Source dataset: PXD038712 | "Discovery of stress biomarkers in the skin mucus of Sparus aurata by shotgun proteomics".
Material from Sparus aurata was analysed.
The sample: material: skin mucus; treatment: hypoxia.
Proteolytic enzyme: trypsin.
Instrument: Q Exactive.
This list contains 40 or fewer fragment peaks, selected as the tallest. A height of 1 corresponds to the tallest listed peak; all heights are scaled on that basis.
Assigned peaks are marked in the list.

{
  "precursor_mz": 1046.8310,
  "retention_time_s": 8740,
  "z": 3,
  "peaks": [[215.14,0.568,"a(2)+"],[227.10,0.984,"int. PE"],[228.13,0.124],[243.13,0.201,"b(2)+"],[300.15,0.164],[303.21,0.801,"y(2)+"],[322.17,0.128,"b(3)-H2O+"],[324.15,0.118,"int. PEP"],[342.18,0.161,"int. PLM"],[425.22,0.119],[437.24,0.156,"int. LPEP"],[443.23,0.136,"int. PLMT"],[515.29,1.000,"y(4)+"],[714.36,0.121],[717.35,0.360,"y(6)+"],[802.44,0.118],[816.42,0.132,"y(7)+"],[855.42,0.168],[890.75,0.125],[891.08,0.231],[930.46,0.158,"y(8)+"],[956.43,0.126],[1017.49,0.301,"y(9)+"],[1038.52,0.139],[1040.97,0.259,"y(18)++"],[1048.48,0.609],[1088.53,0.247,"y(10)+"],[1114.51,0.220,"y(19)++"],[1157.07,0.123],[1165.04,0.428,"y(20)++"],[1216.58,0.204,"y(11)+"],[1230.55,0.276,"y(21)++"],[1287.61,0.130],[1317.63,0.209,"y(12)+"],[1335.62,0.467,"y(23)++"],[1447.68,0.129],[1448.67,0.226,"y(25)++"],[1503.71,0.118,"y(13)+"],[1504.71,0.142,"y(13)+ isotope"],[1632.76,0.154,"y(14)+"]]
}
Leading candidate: ELPEPLMTFGLYDEWTQASNVSDPDKR (very high)
Mods: none | Molecular formula: C139H208N34O47S | Calculated monoisotopic mass: 3137.4652 Da | Cleavages seen: 17 of 26 | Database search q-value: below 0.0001 | Protein: Rho GTPase-activating protein 17 (arhgap17b, A0A671YHQ2) | Species: Sparus aurata | Precursor neutral mass: 3137.471 Da